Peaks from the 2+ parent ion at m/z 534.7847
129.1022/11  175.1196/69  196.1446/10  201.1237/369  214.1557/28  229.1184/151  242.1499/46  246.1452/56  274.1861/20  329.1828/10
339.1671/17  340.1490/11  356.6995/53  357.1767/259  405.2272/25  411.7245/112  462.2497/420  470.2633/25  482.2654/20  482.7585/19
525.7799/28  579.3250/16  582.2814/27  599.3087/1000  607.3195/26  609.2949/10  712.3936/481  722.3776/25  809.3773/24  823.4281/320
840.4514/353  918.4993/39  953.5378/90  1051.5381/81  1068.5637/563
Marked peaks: 175.1196 y1, 201.1237 a2, 214.1557 internal-LQ-CO, 229.1184 b2, 242.1499 internal-LQ, 274.1861 y2, 329.1828 a3, 339.1671 b3-H2O, 340.1490 b3-NH3, 356.6995 y6^2, 357.1767 b3, 405.2272 y3, 462.2497 y4, 470.2633 b4, 525.7799 p-H2O^2, 579.3250 a5, 582.2814 y5-NH3, 599.3087 y5, 607.3195 b5, 712.3936 y6, 823.4281 y7-NH3, 840.4514 y7, 953.5378 y8, 1068.5637 p
What it could be:
  DLQIHGMVR, 0.99
PTMs: none; Theoretical neutral mass: 1067.5546 Da; Mass error: +0.2 ppm; Matched intensity: 92%; Bonds covered: 8 of 8; Neutral mass: 1067.555 Da

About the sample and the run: The study's record names Spodoptera frugiperda and Trichoplusia ni. Sample conditions: strain: High Five; material: cells; extract: tryptic peptides, high pH reversed-phase prefractionated; method: MaxQuant Andromeda peak list, HCD FTMS. Peptides were produced with trypsin as the protease. Note that fragments of known charge are reported as if singly charged.